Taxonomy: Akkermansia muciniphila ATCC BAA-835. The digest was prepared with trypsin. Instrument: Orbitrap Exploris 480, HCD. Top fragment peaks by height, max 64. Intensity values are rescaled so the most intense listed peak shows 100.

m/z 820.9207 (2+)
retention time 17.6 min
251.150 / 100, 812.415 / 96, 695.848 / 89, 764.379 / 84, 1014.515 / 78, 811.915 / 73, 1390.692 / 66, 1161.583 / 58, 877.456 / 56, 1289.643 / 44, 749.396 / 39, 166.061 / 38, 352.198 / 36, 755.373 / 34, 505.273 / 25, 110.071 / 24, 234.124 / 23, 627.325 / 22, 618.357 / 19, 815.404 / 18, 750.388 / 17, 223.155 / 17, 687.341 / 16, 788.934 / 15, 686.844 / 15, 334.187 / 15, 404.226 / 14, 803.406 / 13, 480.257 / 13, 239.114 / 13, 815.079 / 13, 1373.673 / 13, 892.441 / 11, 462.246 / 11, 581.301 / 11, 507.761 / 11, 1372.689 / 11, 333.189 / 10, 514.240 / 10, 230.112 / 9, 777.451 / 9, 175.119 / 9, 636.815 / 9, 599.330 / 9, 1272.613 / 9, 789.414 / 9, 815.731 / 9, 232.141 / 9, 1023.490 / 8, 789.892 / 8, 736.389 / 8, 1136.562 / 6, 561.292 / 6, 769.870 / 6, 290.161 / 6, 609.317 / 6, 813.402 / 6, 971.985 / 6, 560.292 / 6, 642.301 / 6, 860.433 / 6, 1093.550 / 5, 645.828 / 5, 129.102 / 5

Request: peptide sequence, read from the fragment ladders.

With m/z 820.9207 and charge 2+, the precursor has a neutral mass of 1639.827 Da.

Take water plus a proton (19.018) as the start and read the y series from the C-terminus:
y1 175.119: +156.101 = R
y2 232.141: +57.022 = G
y3 333.189: +101.048 = T
y4 404.226: +71.037 = A
y5 505.273: +101.047 = T
y6 618.357: +113.084 = L/I
y7 749.396: +131.039 = M
y8 877.456: +128.060 = Q
y9 1014.515: +137.059 = H
y10 1161.583: +147.068 = F
y11 1289.643: +128.060 = Q
y12 1390.692: +101.049 = T
MH+ - last y ion: 250.14 = tentatively H + L/I, order unknown

b ladder from the N-terminus, baseline proton = 1.007:
b2 251.150: +250.143 = tentatively H + L/I, order unknown
b3 352.198: +101.048 = T
b4 480.257: +128.059 = Q
b5 627.325: +147.068 = F
b6 764.379: +137.054 = H
b7 892.441: +128.062 = Q
b8 1023.490: +131.049 = M
b9 1136.562: +113.072 = L/I

The steps fix [250.143 Da]TQFHQMLTATGR, where a mass stands for residues that they leave open. Read L as L or I.

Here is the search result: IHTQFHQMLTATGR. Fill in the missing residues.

IH accounts for the 250.143 gap (calc. 250.143).
Total: 1639.825 Da calculated, 1639.827 Da from the precursor.

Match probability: 99%
Assigned peaks: 175.119 y1 +R, 232.141 y2 +G, 333.189 y3 +T, 404.226 y4 +A, 505.273 y5 +T, 618.357 y6 +L, 749.396 y7 +M, 877.456 y8 +Q, 1014.515 y9 +H, 507.761 y9 2+, 1161.583 y10 +F, 581.301 y10 2+, 1289.643 y11 +Q, 1390.692 y12 +T, 695.848 y12 2+, 251.150 b2 +IH, 352.198 b3 +T, 480.257 b4 +Q, 627.325 b5 +F, 764.379 b6 +H, 892.441 b7 +Q, 1023.490 b8 +M, 1136.562 b9 +L, 860.433 y8-NH3, 1272.613 y11-NH3, 636.815 y11-NH3 2+, 1372.689 y12-H2O, 1373.673 y12-NH3, 686.844 y12-H2O 2+, 687.341 y12-NH3 2+, 755.373 y13-H2O 2+, 334.187 b3-H2O, 462.246 b4-H2O, 609.317 b5-H2O, 645.828 b11-H2O 2+, 223.155 a2, 599.330 a5, 736.389 a6, 811.915 precursor-H2O 2+, 230.112 int(TQ), 239.114 int(HT), 514.240 int(HTQF), 110.071 immonium H, 812.415 precursor-H2O 2+ iso1